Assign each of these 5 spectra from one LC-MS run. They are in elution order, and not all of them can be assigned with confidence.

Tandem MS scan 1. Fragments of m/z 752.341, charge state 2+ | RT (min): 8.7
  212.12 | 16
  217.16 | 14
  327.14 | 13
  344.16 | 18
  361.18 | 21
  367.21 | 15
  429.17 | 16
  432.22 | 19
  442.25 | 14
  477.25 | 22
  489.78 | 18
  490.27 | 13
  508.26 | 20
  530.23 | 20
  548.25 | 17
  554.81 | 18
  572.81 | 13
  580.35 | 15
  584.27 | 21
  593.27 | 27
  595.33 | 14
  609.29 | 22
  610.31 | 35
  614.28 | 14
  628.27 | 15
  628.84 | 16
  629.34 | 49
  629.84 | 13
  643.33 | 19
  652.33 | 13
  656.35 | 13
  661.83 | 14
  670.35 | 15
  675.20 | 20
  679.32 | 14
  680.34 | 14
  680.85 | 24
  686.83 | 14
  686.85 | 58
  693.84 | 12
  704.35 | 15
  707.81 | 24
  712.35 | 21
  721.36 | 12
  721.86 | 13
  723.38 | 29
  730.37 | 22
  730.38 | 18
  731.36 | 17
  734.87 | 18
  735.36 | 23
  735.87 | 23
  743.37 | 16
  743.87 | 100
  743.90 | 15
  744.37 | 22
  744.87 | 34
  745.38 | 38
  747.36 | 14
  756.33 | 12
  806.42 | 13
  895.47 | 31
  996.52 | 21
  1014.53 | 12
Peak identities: 344.16 [y3-NH3], 361.18 [y3], 490.27 [y4-H2O], 508.26 [y4], 609.29 [y5], 629.34 [b12++], 680.34 [y6], 723.38 [b7], 743.37 [p-H2O++], 806.42 [b8-H2O], 895.47 [b9], 996.52 [b10]
Top hit: ITGAHNETATFNNN (low)

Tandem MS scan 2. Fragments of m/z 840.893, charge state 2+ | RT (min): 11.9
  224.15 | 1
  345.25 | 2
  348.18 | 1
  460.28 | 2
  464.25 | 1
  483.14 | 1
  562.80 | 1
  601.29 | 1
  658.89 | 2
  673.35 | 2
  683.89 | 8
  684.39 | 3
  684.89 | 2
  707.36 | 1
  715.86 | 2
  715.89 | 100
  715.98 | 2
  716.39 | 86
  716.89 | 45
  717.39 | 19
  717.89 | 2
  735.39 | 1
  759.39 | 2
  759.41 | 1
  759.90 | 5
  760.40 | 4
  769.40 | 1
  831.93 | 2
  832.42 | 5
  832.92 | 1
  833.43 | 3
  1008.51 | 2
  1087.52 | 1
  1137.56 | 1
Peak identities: 345.25 [y3], 460.28 [y4], 715.89 [y13++], 769.40 [b7-H2O], 1008.51 [y9]
Top hit: YSPPVENSSM(+15.99)IDPTK (fairly high)
Chemical formula: C72H113N17O27S
Backbone bonds with an ion: 4 of 14

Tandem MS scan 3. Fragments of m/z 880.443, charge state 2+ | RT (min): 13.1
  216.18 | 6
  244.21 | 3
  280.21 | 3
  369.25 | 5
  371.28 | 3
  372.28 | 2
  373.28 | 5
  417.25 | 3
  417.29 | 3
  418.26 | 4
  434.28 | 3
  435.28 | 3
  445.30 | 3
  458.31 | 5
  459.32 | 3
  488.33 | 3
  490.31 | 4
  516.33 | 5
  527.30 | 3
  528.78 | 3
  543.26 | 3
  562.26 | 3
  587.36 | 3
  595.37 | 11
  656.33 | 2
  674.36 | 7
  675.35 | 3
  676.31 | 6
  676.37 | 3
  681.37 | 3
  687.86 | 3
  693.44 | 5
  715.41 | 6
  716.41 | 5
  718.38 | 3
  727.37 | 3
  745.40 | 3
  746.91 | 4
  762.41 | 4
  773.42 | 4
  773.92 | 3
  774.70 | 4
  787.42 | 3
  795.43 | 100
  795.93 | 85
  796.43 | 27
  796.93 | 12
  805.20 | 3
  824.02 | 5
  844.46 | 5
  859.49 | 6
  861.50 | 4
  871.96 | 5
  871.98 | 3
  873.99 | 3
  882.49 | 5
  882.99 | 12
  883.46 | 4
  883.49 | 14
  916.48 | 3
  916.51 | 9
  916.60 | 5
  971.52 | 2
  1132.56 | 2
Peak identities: 369.25 [b4], 371.28 [y3], 458.31 [y4], 488.33 [a5], 516.33 [b5], 587.36 [b6], 595.37 [y5], 715.41 [b7], 746.91 [y13++], 795.43 [y14++], 844.46 [b8], 859.49 [y7], 883.49 [b9-H2O], 916.51 [y8]
Top hit: AVPTFAQEGTYHSVPR (high)
Chemical formula: C79H118N22O24
Backbone bonds with an ion: 11 of 15

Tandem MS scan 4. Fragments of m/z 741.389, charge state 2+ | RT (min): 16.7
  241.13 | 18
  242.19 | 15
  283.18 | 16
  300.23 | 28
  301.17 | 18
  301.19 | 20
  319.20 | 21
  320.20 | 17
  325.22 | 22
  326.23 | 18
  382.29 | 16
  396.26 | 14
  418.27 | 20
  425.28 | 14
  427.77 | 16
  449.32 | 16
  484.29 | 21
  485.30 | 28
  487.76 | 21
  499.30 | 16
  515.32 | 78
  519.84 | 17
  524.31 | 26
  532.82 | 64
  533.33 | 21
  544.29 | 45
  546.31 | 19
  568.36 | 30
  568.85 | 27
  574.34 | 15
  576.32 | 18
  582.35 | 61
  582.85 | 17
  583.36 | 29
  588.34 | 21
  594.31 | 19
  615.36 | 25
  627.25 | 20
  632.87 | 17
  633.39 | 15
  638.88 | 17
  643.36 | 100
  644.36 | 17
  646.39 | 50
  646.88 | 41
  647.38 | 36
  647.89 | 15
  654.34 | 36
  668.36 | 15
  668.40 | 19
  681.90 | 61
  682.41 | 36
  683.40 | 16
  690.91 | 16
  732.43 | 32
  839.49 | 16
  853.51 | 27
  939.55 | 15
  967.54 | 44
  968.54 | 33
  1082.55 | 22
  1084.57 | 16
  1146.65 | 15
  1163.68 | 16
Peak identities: 319.20 [y3], 418.27 [y4], 515.32 [y5], 532.82 [b10++], 544.29 [b5], 582.35 [b11++], 615.36 [a6], 643.36 [b6], 644.36 [b6 isotope], 646.39 [b12++], 681.90 [b13++], 732.43 [p-H2O++], 839.49 [y8], 853.51 [b8], 939.55 [a9], 967.54 [b9], 968.54 [b9 isotope], 1146.65 [b11-NH3], 1163.68 [b11]
Top hit: GSVYHVPLNPVQAT (high)
Chemical formula: C67H104N18O20
Backbone bonds with an ion: 8 of 13

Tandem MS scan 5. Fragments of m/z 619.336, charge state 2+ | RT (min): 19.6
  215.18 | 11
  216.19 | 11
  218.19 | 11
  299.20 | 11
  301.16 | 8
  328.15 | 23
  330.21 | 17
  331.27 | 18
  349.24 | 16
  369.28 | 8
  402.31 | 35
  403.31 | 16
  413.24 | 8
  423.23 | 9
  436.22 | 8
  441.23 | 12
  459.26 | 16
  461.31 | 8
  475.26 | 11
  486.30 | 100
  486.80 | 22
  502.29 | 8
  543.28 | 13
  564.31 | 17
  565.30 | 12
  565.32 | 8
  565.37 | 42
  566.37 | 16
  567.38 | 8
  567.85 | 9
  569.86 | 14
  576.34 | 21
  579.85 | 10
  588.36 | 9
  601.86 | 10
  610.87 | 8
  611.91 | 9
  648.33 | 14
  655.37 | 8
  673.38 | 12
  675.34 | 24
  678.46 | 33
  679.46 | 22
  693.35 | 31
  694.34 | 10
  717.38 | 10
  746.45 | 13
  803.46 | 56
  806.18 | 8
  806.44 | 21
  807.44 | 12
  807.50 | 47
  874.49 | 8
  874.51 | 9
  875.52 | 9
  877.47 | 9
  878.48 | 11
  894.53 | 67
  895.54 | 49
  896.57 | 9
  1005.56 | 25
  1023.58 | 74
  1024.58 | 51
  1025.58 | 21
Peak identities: 215.18 [b2], 218.19 [y2], 331.27 [y3], 402.31 [y4], 413.24 [b4-H2O], 565.37 [y5], 566.37 [y5 isotope], 655.37 [b6-H2O], 673.38 [b6], 678.46 [y6], 807.50 [y7], 877.47 [y8-NH3], 894.53 [y8], 895.54 [y8 isotope], 1005.56 [y9-H2O], 1023.58 [y9], 1024.58 [y9 isotope]
Top hit: TLESELYAIAK (high)
Chemical formula: C56H92N12O19
Backbone bonds with an ion: 8 of 10

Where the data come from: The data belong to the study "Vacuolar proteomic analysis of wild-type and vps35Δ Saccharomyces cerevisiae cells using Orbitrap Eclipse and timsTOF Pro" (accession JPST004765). This one is from Saccharomyces cerevisiae. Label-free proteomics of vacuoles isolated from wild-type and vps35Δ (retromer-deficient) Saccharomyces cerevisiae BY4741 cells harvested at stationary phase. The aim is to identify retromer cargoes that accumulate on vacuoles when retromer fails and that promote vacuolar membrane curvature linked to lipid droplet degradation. Recorded for this sample: strain: BY4741; material: isolated vacuoles; genotype: wild type; time: stationary phase. The proteins underwent trypsin digestion. MS2 resolution: low (0.5 m/z tolerance).